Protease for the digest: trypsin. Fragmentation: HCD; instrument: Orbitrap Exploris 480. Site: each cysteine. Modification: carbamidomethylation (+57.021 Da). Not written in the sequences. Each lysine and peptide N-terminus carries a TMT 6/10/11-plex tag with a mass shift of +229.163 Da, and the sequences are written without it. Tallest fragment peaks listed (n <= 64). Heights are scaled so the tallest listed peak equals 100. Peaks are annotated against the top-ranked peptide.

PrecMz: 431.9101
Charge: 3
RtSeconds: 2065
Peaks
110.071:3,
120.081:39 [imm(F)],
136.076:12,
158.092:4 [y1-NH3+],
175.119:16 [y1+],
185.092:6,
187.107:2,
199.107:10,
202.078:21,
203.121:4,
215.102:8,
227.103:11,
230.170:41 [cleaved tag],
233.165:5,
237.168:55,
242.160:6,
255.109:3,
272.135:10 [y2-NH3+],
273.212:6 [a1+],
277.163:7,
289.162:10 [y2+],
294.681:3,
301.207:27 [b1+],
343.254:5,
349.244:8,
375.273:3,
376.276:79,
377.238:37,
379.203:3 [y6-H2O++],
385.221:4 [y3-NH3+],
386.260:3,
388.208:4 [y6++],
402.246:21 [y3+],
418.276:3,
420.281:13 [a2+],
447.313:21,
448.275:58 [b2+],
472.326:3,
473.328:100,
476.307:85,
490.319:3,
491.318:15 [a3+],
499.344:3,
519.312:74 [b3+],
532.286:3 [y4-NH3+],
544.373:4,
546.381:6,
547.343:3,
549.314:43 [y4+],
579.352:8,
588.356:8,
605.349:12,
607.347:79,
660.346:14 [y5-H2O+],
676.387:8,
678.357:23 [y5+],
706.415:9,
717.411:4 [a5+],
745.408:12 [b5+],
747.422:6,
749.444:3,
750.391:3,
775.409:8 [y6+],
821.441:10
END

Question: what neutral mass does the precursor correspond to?
The value is 1292.708 Da, the product of (m/z − 1.00728) and 3.

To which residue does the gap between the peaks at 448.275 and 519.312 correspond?
The separation is 71.037, consistent with alanine (A) at residue mass 71.037.

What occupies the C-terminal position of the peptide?
Arginine, R.

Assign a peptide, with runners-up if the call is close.
AFAPEFLNR
Certainty: 99%

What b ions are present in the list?
b1, b2, b3 and b5.

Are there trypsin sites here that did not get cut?
There are none.